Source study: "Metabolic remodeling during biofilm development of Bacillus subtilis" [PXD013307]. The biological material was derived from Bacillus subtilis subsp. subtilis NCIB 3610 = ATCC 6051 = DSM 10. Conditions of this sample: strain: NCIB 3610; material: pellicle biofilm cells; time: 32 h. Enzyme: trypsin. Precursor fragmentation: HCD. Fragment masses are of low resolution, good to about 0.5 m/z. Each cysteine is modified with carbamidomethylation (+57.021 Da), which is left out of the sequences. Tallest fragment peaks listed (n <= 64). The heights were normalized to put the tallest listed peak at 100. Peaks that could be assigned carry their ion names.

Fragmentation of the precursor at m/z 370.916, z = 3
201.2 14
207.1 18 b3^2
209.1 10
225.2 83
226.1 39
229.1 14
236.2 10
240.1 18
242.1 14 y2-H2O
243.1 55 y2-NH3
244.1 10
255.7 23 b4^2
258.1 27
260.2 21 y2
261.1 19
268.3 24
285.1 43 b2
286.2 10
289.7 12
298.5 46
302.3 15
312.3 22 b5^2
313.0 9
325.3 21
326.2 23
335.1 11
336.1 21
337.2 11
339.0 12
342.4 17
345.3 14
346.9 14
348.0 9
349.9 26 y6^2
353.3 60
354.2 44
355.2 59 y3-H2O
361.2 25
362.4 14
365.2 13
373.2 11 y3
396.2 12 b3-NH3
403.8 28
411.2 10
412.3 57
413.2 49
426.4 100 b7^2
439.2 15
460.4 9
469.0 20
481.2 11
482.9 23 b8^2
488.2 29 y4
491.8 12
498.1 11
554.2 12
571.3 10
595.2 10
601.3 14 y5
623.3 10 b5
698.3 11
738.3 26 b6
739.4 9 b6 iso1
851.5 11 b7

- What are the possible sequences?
  RKKPLDIIK
Confidence in the match: secure
Other candidates: none

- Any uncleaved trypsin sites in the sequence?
  Cleavage did not occur after R1 and K2; the total is 2.

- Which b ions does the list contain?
  b2, b3, b4, b5, b6, b7 and b8.

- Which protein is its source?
  Carboxypeptidase 1 (ypwA, P50848), residues 467 to 475.